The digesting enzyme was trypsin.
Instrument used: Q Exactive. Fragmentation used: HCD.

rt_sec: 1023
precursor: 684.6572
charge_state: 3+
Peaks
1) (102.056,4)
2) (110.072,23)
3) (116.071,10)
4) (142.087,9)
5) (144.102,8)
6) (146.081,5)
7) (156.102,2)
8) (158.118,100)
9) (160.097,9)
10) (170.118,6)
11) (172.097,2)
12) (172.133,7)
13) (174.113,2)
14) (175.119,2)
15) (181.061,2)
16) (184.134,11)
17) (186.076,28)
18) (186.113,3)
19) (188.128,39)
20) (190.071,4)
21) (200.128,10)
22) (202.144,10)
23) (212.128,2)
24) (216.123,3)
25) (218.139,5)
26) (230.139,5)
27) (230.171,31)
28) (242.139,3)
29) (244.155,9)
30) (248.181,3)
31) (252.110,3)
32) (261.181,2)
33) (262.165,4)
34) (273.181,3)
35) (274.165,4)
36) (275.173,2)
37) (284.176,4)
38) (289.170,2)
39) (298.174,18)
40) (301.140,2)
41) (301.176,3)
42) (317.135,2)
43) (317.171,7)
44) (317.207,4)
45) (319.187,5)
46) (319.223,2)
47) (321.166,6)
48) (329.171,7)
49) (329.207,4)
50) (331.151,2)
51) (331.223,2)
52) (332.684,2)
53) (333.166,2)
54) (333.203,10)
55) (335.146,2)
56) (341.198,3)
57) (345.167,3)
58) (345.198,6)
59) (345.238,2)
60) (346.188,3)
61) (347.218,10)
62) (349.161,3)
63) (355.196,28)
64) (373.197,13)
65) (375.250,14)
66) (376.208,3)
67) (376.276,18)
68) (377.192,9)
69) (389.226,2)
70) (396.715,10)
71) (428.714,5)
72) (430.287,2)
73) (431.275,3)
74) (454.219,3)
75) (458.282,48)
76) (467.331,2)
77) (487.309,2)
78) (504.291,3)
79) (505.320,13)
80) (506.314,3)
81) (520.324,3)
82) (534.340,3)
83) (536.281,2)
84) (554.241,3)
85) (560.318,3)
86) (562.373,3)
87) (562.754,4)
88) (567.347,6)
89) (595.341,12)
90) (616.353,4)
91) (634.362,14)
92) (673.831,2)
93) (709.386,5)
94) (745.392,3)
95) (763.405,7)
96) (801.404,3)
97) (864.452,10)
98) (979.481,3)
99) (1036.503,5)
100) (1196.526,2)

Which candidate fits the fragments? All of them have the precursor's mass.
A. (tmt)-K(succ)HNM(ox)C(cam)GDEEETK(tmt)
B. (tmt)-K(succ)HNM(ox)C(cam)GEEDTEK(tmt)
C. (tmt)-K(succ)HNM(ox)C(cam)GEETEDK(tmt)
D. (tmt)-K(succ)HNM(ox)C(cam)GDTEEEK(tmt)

D, i.e. (tmt)-K(succ)HNM(ox)C(cam)GDTEEEK(tmt). The b and y ion matches total 11 for A, 11 for B, 10 for C and 14 for D.

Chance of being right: 90%
What each peak is:
mz,ion
376.276,y1
505.320,y2
634.362,y3
763.405,y4
864.452,y5
979.481,y6
1036.503,y7
1196.526,y8
458.282,b1
595.341,b2
298.174,b2(2+)
709.386,b3
355.196,b3(2+)
428.714,b4(2+)
487.309,y2-H2O
244.155,y2-H2O(2+)
616.353,y3-H2O
745.392,y4-H2O
373.197,y4-H2O(2+)
289.170,b2-H2O(2+)
346.188,b3-H2O(2+)
430.287,a1
567.347,a2
102.056,imm(E)
110.072,imm(H)
230.171,whole tag